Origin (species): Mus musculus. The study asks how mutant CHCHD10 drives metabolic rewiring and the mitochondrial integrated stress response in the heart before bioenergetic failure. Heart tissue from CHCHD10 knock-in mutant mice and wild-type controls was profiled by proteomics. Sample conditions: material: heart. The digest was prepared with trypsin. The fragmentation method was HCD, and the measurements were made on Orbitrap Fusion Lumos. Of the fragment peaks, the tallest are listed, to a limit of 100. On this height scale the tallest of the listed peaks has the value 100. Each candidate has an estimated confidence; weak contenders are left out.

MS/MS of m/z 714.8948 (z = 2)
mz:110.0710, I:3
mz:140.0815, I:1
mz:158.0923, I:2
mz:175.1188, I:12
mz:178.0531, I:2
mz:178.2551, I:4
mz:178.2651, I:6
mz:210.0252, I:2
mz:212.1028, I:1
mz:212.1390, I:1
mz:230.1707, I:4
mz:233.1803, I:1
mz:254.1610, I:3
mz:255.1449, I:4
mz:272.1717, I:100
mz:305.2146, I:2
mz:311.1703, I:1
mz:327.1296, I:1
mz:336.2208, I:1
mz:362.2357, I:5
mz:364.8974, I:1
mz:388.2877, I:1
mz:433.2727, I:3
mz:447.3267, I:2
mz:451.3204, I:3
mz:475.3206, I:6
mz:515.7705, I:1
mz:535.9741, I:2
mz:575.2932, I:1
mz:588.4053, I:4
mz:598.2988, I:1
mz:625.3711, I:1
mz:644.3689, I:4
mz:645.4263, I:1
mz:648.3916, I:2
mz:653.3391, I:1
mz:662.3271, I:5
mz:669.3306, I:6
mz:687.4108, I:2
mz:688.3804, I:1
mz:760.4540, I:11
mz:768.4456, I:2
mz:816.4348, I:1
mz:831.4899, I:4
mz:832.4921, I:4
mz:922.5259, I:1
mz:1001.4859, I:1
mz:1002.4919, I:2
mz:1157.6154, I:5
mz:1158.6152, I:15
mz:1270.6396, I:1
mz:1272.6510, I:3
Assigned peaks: y1 at 175.1188; y2 at 272.1717; y5 at 598.2988; y6 at 669.3306; b1 at 362.2357; b2 at 475.3206; b3 at 588.4053; b4 at 645.4263; b5 at 760.4540; b6 at 831.4899; b9 at 1157.6154; y1-NH3 at 158.0923; y2-H2O at 254.1610; y2-NH3 at 255.1449; a2 at 447.3267; int(PN) at 212.1028; int(PND) at 327.1296; intact tag at 305.2146; b6 iso1 at 832.4921
Candidate: [TMTpro]-GLLGDAPNDPR
Confidence: near certain, 99%
Also possible: n/a
Modified residues: a TMTpro tag on the N-terminus
Share of listed intensity explained: 69%
Bond coverage: 8 of 10
Measured neutral mass: 1427.775 Da
Residues the ladder does not order: P7-D9